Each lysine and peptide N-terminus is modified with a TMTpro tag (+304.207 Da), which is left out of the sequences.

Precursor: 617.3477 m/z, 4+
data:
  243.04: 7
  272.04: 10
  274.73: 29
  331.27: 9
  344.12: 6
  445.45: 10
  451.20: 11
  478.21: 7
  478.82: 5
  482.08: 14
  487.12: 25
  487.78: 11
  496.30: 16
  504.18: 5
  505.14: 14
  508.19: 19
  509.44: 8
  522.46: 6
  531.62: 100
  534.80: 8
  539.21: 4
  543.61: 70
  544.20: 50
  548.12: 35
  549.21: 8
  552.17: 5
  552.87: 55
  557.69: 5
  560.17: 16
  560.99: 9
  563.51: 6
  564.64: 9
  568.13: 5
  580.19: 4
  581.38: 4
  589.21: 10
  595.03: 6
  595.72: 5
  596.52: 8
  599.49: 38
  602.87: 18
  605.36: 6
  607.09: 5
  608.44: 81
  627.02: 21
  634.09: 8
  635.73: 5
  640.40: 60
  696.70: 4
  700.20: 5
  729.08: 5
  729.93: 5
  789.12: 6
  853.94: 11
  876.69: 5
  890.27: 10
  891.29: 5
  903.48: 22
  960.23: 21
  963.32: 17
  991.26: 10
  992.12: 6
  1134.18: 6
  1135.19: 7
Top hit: YPLQTEENLENAVLPK [about even, 60%]
Neutral mass: 2465.362 Da
Assigned peaks:
274.73 → y2(2+)
331.27 → y3(2+)
451.20 → y1
548.12 → y2
549.21 → y2+i
640.40 → b8(2+)
853.94 → b12(2+)
903.48 → b13(2+)
960.23 → b14(2+)
991.26 → y15-H2O(2+)

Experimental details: Sample species: Bacillus phage SPO1. Sample details: material: phage-infected cell lysate; extract: soluble protein after heat treatment (PISA); multiplexed conditions: buffer control, 3′3′-cGAMP 200 µM, 3′3′-cGG 200 µM; heat gradient 48–58 °C. Protein cleavage by trypsin. Instrument: Orbitrap Eclipse (fragmentation by CID). Low-resolution MS/MS; allow 0.5 m/z on fragment masses.